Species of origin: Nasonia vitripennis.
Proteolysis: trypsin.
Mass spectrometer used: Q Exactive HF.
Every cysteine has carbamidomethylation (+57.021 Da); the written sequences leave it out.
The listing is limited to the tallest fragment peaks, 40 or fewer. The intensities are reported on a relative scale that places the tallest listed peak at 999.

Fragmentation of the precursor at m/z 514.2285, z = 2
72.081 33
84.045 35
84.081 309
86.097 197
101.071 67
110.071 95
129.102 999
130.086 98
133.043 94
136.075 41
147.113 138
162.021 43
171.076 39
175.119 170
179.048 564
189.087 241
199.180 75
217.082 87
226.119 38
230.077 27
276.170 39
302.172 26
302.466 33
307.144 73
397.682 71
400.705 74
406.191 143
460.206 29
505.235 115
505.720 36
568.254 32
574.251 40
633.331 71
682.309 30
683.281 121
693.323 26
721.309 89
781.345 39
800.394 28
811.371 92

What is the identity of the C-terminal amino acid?
Cysteine [C].

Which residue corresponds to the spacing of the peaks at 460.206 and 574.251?
The gap comes to 114.045. The residue that fits is asparagine (N), residue mass 114.043.

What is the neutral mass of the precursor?
Multiplying (m/z − 1.00728) by 2 gives a neutral mass of 1026.442 Da.

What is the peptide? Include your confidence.
SEKDNFKC
How sure: very strong, 99%

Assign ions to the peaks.
Imm-E-H2O 84.045 | Imm-K-NH3 84.081 | Imm-C(cam) 133.043 | y(1) 179.048 | a(2) 189.087 | b(2) 217.082 | y(2) 307.144 | y(6)-NH3^2+ 397.682 | y(6)^2+ 406.191 | b(4) 460.206 | prec-NH3^2+ 505.720 | y(4) 568.254 | b(5) 574.251 | y(5) 683.281 | a(6) 693.323 | b(6) 721.309 | y(6) 811.371

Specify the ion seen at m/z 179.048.
m/z 179.048 is identified as y(1), representing the last residue (C), charge 1+.